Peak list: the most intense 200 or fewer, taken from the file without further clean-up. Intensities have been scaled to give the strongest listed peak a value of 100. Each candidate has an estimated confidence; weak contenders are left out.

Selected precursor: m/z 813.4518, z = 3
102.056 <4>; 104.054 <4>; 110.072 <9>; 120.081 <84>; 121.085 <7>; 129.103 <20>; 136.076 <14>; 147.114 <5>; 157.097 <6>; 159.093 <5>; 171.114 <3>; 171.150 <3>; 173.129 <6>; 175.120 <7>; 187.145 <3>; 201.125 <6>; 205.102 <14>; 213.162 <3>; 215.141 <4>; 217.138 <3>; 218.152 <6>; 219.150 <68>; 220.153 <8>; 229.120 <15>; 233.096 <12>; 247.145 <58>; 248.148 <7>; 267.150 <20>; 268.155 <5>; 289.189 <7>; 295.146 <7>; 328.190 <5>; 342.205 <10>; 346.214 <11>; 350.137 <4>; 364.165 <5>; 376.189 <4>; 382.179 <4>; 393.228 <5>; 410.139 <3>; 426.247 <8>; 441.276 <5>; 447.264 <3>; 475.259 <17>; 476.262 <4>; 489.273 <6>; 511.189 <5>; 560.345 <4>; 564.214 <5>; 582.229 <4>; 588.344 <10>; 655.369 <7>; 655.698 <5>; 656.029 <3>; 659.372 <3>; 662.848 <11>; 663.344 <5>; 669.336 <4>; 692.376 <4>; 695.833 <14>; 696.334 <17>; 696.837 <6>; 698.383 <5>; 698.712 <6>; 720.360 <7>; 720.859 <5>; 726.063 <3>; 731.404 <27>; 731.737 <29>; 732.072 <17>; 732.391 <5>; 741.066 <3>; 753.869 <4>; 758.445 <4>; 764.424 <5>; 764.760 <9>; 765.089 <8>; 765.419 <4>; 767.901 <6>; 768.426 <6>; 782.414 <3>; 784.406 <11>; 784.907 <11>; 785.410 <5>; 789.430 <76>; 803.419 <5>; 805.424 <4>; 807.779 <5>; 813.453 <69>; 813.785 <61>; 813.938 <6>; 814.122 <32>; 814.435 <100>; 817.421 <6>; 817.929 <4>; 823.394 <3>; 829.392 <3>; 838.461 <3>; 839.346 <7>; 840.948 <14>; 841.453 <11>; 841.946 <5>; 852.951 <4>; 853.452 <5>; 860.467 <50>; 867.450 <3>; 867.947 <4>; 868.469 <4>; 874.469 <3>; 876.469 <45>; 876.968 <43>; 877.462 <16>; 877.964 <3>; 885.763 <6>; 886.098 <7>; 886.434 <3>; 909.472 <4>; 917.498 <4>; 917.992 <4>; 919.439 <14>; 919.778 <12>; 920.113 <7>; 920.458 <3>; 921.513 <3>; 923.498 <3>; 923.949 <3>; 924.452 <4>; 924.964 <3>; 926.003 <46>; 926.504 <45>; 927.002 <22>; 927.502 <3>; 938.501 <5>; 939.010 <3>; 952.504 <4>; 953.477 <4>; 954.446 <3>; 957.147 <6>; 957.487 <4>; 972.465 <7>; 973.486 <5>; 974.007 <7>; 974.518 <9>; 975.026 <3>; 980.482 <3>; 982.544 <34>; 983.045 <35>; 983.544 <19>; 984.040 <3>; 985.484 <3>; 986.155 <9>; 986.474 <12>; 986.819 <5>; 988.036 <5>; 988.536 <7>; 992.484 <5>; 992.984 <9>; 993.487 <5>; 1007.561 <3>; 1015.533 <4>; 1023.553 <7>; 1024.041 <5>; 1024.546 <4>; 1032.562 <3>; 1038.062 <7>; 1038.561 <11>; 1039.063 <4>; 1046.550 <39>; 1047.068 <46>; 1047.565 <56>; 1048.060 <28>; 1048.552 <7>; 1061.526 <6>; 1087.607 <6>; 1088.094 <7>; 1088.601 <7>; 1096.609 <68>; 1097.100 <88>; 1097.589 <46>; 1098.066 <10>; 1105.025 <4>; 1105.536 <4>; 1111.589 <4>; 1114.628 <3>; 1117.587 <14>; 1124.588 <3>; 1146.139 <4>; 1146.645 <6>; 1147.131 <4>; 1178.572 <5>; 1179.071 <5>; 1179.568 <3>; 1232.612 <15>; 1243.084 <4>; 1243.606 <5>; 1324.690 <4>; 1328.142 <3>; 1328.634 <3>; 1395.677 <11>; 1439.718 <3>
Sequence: FVVELVALKDAERWLNEHAAK
Confidence in the match: confident
Modifications: none | Explained intensity: 57% | Bonds covered: 16 of 20 | Protein's organism: Nitratidesulfovibrio vulgaris | Observed mass: 2437.334 Da
Labelled peaks: 102.056 imm(E); 110.072 imm(H); 120.081 imm(F); 121.085 imm(F)+i; 129.103 y1-H2O; 147.114 y1; 159.093 imm(W); 171.114 internal VA; 201.125 y2-NH3; 213.162 internal LV; 218.152 y2; 219.150 a2; 220.153 a2+i; 229.120 internal VE; 247.145 b2; 248.148 b2+i; 289.189 y3; 328.190 internal VVE; 342.205 internal VEL; 346.214 b3; 426.247 y4; 441.276 internal VVEL; 447.264 a4; 475.259 b4; 476.262 b4+i; 560.345 a5; 588.344 b5; 662.848 y11²⁺; 663.344 y11²⁺+i; 669.336 y6; 698.383 y18³⁺; 698.712 y18³⁺+i; 720.360 y12²⁺; 720.859 y12²⁺+i; 731.404 y19³⁺; 731.737 y19³⁺+i; 732.072 y19³⁺+2i; 758.445 b7; 764.424 y20³⁺; 764.760 y20³⁺+i; 765.089 y20³⁺+2i; 765.419 y20³⁺+3i; 782.414 y7; 784.406 y13²⁺; 784.907 y13²⁺+i; 785.410 y13²⁺+2i; 807.779 parent-NH3³⁺; 813.453 parent³⁺; 813.785 parent³⁺+i; 814.122 parent³⁺+2i; 840.948 y14²⁺; 841.453 y14²⁺+i; 867.947 y15-NH3²⁺; 876.469 y15²⁺; 876.968 y15²⁺+i; 877.462 y15²⁺+2i; 877.964 y15²⁺+3i; 917.498 y16-NH3²⁺; 917.992 y16-NH3²⁺+i; 926.003 y16²⁺; 926.504 y16²⁺+i; 927.002 y16²⁺+2i; 927.502 y16²⁺+3i; 982.544 y17²⁺; 983.045 y17²⁺+i; 983.544 y17²⁺+2i; 984.040 y17²⁺+3i; 1038.062 y18-H2O²⁺; 1038.561 y18-NH3²⁺; 1039.063 y18-NH3²⁺+i; 1047.068 y18²⁺; 1047.565 y18²⁺+i; 1048.060 y18²⁺+2i; 1048.552 y18²⁺+3i; 1087.607 y19-H2O²⁺; 1088.094 y19-NH3²⁺; 1088.601 y19-NH3²⁺+i; 1096.609 y19²⁺; 1146.139 y20²⁺; 1146.645 y20²⁺+i; 1324.690 y11; 1439.718 y12
Probably co-isolated: TMYDAWAPALDAFR (2+, m/z 814.39): 175.120 y1; 233.096 b2; 393.228 y3; 511.189 b4; 582.229 b5; 692.376 y6; 789.430 y7; 839.346 b7; 860.467 y8; 1046.550 y9; 1117.587 y10; 1232.612 y11; 1395.677 y12

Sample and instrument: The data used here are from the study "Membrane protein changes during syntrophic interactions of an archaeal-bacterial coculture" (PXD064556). Organisms in this study: Nitratidesulfovibrio vulgaris str. Hildenborough and Methanococcus maripaludis S2. Conditions of this sample: material: whole cells; medium: CCMA medium, anaerobic, 37 °C; time: stationary phase. Protein digestion was performed with trypsin. Which instrument and fragmentation? Orbitrap Exploris 480 and HCD.